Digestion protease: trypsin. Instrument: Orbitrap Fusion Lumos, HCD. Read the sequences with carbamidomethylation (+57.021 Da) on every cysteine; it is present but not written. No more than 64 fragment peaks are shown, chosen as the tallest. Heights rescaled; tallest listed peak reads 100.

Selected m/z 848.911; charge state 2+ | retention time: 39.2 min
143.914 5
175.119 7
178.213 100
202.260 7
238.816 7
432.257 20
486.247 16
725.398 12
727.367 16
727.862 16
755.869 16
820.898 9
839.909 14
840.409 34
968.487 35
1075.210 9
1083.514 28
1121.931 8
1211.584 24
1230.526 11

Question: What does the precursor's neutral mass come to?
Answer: It comes to 1695.807 Da, via (m/z − 1.00728) × 2.

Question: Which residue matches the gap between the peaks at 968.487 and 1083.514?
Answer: Measured gap 115.027 versus residue mass 115.027: a match to aspartate (D).

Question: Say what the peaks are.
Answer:
ion	m/z
y1 +R	175.119
y4 +GTV	432.257
y7 +GHV	725.398
y10 +GGE	968.487
y11 +D	1083.514
y12 +Q	1211.584
y13++ +K[+114.0429]	727.367
y14++ +G	755.869
b3 +WGK[+114.0429]	486.247
prec-H2O++	839.909
prec-NH3++	840.409
y13++ 13C	727.862

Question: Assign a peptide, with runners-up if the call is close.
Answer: WGK[+114.0429]QDGGEGHVGTVR (high)